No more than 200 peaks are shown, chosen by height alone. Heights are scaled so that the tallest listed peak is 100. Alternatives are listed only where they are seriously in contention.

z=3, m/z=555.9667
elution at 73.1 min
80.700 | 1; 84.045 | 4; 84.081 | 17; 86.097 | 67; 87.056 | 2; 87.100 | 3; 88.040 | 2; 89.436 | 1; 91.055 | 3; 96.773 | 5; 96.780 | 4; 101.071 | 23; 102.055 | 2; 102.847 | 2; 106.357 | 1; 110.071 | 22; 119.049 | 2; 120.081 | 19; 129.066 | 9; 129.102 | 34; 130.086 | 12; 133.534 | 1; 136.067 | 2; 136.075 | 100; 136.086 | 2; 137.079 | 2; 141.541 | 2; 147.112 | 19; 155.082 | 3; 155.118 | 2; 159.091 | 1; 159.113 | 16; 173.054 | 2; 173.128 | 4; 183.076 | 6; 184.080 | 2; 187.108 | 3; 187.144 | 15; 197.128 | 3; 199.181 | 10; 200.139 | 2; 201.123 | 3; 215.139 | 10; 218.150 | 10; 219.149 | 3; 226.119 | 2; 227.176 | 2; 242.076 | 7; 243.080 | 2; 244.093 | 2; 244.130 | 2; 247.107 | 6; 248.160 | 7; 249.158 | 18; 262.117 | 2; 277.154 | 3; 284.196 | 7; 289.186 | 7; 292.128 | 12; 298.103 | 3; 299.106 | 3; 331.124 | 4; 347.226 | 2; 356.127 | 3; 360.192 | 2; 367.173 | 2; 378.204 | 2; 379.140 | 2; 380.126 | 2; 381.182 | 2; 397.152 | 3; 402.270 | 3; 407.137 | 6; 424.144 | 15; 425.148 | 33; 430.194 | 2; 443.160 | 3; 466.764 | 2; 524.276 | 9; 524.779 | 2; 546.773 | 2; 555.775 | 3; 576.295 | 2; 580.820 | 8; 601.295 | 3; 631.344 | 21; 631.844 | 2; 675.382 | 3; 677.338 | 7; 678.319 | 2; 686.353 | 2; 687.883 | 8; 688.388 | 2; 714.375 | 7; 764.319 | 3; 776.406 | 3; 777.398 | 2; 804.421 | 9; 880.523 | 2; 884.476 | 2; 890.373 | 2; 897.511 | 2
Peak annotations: imm. E-H2O at 84.045 | imm. K-NH3 at 84.081 | imm. L/I at 86.097 | imm. L/I isotope at 87.100 | imm. D at 88.040 | a2 at 101.071 | imm. E at 102.055 | b2 at 129.066 | y1-H2O at 129.102 | y1-NH3 at 130.086 | imm. Y at 136.075 | imm. Y isotope at 137.079 | y1 at 147.112 | internal LT-CO at 187.144 | internal LT-H2O at 197.128 | internal IL-CO at 199.181 | y2-H2O at 200.139 | y2-NH3 at 201.123 | internal LT at 215.139 | y2 at 218.150 | internal IL at 227.176 | internal DK at 244.130 | internal YL-CO at 249.158 | internal YL at 277.154 | y3 at 289.186 | b3 at 292.128 | internal YLT-H2O at 360.192 | internal YLT at 378.204 | y4 at 402.270 | y8++ at 466.764 | y9++ at 524.276 | y9++ isotope at 524.779 | y10++ at 580.820 | y11++ at 631.344 | y11++ isotope at 631.844 | y6 at 675.382 | y12++ at 687.883 | y12++ isotope at 688.388 | y7 at 804.421
Peptide: GAYLTLDKEC[Carbamidomethyl]ILAAK
Posterior probability: 99%
Formula: C74H124N18O23S | Calculated mass: 1664.8807 Da | Error: -1.5 ppm | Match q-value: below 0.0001 | Neutral mass: 1664.878 Da | Stretches of unproven order: G1-A2, C10-I11

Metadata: Species in the dataset: Escherichia coli and Bacillus subtilis subsp. subtilis 6051-HGW. Sample conditions: strain: ATCC 6051; material: cells; medium: Bacillus minimal medium with glucose; treatment: glucose-2-13C labeling; dose: 0% 13C2 glucose (natural abundance). Enzymatic digestion was performed using trypsin. The peptide ions were fragmented by HCD; the mass spectrometer was Q Exactive Plus.